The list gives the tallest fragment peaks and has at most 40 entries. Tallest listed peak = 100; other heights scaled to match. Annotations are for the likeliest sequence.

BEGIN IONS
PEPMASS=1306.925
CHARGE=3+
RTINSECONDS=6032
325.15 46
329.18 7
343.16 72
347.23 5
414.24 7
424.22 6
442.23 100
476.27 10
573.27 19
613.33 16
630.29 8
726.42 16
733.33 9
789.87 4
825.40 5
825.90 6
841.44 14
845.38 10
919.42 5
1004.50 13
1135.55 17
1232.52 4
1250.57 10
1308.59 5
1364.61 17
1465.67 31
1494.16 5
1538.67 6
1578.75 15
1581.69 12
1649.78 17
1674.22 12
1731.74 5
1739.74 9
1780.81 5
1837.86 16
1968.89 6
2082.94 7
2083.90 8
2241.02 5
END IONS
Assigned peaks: {"325.15": "b3-H2O", "329.18": "internal TQV", "343.16": "b3", "347.23": "y3", "414.24": "a4", "424.22": "b4-H2O", "442.23": "b4", "476.27": "y4", "573.27": "b5", "613.33": "y5", "630.29": "b6", "726.42": "y6", "733.33": "y12^2", "789.87": "y13^2", "825.40": "y14^2", "825.90": "y14^2 isotope", "841.44": "y7", "845.38": "b8", "919.42": "y16^2", "1004.50": "y8", "1135.55": "y9", "1250.57": "y10", "1308.59": "y23^2", "1364.61": "y11", "1465.67": "y12", "1494.16": "y28^2", "1578.75": "y13", "1649.78": "y14", "1780.81": "y15", "1837.86": "y16", "1968.89": "y17", "2082.94": "y18", "2241.02": "y20"}
Peptide: (ac)-ATQVMGQSSGGGSLFNNSANMGMALTNDMYDLHELSK
Reliability: 99%
Lower-ranked matches: none in contention
PTMs: acetylation on the N-terminus
Theoretical neutral mass: 3917.7329 Da
Cleavages seen: 24 of 36
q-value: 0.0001
Organism: Mus musculus
Stretches of unproven order: A1-Q3, Q7-S8, G10-L14, F15-N17, S18-A19, L35-K37

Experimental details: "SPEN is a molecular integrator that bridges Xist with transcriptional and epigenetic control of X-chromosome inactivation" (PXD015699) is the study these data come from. The sample was prepared from Mus musculus. Experimental condition: material: nuclear extract; extract: GFP-trap immunoprecipitate. Protease for the digest: trypsin. The fragmentation method was HCD, and the measurements were made on Q Exactive HF-X.